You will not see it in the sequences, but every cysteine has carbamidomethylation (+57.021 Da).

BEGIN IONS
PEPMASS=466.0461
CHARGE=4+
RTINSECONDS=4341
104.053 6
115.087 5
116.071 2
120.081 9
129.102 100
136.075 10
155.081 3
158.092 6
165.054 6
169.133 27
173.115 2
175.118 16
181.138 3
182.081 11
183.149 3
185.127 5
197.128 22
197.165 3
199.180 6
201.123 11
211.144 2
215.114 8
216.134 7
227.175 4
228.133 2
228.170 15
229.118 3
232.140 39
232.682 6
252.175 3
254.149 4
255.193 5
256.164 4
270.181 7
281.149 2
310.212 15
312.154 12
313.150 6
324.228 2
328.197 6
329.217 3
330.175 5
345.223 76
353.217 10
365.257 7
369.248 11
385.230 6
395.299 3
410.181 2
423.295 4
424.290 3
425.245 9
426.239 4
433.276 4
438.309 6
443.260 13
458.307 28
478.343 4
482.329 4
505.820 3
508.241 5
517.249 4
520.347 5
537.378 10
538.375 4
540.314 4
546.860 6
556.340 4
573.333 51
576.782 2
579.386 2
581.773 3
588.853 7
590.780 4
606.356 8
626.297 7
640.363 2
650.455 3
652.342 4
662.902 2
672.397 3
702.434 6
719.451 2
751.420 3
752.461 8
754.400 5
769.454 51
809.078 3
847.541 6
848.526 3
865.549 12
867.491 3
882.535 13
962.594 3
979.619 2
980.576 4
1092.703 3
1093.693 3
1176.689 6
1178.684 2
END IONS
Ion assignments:
- y1, 175.12
- y2, 232.14
- y3, 345.22
- y3^2+, 173.12
- y4, 458.31
- y5, 573.33
- y6, 672.40
- y7, 769.45
- y7^2+, 385.23
- y8, 882.54
- y9^2+, 505.82
- y11^2+, 606.36
- y12^2+, 662.90
- b2, 228.17
- b4, 424.29
- b5, 537.38
- b6, 650.46
- b9, 979.62
- b10, 1092.70
- b10^2+, 546.86
- b13^2+, 702.43
- y1-NH3, 158.09
- y2-NH3, 215.11
- y3-NH3, 328.20
- b2-NH3, 211.14
- b5-NH3, 520.35
- b9-NH3, 962.59
- internal-PV-CO, 169.13
- internal-PV, 197.13
- internal-LL-CO, 199.18
- internal-DI-CO, 201.12
- internal-SK, 216.13
- internal-LL, 227.18
- internal-LN, 228.13
- internal-DI, 229.12
- internal-PVL, 310.21
- internal-PVD, 312.15
- internal-SKL, 329.22
- internal-NSK, 330.18
- internal-PVLL, 423.30
- internal-LNSK, 443.26
Likeliest peptide: VKPVLLNSKLPVDILGR
Confidence: 98%
Monoisotopic mass: 1860.1561 Da
Error: -0.4 ppm
Share of listed intensity explained: 57%
Bond coverage: 13 of 16
Taxon: Homo sapiens
Residues the ladder does not order: V1-K2, P3-V4, N7-S8

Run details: organism=Homo sapiens. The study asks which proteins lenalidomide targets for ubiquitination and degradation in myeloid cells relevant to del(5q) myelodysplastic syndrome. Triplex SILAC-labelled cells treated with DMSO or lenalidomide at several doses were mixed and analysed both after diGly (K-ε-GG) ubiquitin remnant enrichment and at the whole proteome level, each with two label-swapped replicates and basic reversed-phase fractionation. Experimental condition: extract: whole proteome; method: triplex SILAC (light/medium/heavy), basic reversed-phase fractionation, Q Exactive; silac mix: light lenalidomide 1 uM, medium lenalidomide 10 uM, heavy DMSO; fraction: 06. The protease used was trypsin. Frag. method: HCD.